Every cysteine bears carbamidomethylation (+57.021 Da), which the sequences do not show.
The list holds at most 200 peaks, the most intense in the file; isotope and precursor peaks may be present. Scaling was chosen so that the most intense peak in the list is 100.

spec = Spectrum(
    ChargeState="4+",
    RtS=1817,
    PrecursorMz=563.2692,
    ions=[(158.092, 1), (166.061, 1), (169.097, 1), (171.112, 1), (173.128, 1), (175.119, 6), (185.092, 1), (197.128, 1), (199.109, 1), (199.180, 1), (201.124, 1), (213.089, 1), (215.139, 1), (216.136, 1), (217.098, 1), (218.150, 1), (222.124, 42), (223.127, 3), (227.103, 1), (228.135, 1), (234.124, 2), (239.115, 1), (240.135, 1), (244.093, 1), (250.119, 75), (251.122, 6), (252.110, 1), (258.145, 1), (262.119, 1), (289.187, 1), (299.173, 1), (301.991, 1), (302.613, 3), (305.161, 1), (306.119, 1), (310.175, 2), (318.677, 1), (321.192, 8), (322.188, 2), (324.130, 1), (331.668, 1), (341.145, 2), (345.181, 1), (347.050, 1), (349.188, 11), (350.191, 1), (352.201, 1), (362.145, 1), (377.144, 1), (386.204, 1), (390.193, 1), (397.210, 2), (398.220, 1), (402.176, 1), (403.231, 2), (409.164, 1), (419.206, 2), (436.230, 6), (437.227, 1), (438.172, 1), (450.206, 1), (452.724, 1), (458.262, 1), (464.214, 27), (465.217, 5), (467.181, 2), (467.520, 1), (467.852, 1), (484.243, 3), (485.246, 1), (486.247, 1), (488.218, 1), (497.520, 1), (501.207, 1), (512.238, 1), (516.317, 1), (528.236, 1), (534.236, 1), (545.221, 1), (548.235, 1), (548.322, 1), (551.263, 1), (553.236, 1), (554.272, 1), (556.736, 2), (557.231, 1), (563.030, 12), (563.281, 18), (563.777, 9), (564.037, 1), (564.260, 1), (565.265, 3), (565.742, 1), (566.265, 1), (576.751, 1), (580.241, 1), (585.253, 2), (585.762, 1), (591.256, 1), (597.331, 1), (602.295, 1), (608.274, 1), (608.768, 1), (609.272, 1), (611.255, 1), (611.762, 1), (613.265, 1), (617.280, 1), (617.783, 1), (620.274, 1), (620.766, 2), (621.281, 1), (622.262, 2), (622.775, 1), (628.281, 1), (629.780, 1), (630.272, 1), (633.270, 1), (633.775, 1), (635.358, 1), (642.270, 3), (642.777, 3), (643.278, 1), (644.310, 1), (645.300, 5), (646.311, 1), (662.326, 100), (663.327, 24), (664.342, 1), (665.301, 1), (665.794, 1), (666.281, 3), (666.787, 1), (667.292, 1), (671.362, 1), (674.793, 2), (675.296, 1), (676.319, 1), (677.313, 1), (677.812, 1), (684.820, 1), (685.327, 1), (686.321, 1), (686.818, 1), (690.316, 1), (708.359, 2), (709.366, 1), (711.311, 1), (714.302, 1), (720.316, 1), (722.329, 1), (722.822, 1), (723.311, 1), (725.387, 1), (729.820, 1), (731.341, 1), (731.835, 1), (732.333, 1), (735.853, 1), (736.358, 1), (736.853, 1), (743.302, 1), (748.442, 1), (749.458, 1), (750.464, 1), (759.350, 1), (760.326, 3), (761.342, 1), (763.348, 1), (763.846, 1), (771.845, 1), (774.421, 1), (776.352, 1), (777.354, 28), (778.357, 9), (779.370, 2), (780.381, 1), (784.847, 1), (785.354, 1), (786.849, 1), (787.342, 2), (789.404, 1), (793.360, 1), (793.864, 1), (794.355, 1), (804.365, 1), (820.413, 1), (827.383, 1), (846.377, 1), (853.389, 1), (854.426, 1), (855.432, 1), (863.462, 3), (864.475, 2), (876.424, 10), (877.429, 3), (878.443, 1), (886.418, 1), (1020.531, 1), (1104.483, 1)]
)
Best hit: SKELTTEIDNNIEQISSYK, carrying a potassium ion in place of a proton (+37.956 Da) at an undetermined site 40%
Precursor neutral mass: 2249.048 Da
Peak labels: 484.24 y(4), 642.27 b(11)²⁺, 666.28 y(11)-NH3²⁺, 642.78 b(11)²⁺ 13C, 787.34 y(13)-NH3²⁺, 310.18 y(2), 674.79 y(11)²⁺, 585.25 b(10)²⁺, 419.21 y(7)-NH3²⁺, 397.21 y(3), 708.36 y(6)-NH3, 731.34 y(12)²⁺, 722.82 y(12)-NH3²⁺, 725.39 y(6), 216.14 b(2), 690.32 b(12)-NH3²⁺, 763.35 b(13)²⁺, 665.79 y(11)-H2O²⁺, 763.85 b(13)²⁺ 13C, 528.24 b(9)²⁺, 597.33 y(5), 675.30 y(11)²⁺ 13C, 199.11 y(3)²⁺, 485.25 y(4) 13C, 633.78 b(11)-NH3²⁺, 786.85 y(13)-H2O²⁺, 643.28 b(11)²⁺ 13C2, 299.17 y(5)²⁺, 666.79 y(11)-NH3²⁺ 13C, 789.40 b(7), 458.26 b(4), 827.38 b(14)²⁺, 345.18 b(3), 854.43 y(7), 386.20 b(7)-H2O²⁺, 633.27 b(11)-H2O²⁺, 486.25 y(4) 13C2, 722.33 y(12)-H2O²⁺, 846.38 y(14)²⁺, 709.37 y(6)-NH3 13C, 576.75 b(10)-NH3²⁺

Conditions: Biological source: Plasmodium falciparum 3D7. Protease for the digest: trypsin. The mass spectrometer used was Q Exactive HF, with HCD as the fragmentation method.